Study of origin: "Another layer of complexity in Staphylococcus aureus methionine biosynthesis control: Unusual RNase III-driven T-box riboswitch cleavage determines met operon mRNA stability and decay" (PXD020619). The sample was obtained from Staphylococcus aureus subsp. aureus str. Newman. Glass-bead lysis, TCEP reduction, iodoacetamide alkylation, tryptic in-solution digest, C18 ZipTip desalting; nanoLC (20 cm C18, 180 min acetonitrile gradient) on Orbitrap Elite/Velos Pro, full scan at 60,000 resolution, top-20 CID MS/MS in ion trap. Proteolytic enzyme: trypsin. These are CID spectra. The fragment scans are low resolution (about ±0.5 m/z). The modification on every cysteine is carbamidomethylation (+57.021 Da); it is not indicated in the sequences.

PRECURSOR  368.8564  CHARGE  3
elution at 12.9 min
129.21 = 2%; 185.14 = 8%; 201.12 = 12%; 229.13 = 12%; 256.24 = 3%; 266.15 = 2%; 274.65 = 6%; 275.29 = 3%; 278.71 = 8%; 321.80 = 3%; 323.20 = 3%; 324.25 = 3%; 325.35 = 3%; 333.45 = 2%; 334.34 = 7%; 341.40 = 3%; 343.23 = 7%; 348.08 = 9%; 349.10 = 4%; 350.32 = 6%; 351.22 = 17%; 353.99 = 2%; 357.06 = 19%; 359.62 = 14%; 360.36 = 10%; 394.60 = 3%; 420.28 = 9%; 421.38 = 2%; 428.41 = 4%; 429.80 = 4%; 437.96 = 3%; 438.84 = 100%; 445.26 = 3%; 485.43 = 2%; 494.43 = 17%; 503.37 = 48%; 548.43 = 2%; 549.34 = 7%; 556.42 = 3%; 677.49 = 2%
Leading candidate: VEAQEGSEKK
Confidence: probable
PTMs: none | Molecular formula: C45H77N13O19 | Matched intensity: 59% | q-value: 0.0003 | From protein: Small ribosomal subunit protein uS19 (rpsS, A6QJ88) | Residues whose order the peaks leave open: A3-Q4, G6-S7
Explained peaks: {"a2": 201.12, "b2": 229.13, "y5++": 274.65, "y2": 275.29, "b7++": 351.22, "b4": 428.41, "y8++": 438.84, "y9-H2O++": 494.43, "y9++": 503.37, "y5": 548.43, "y6": 677.49}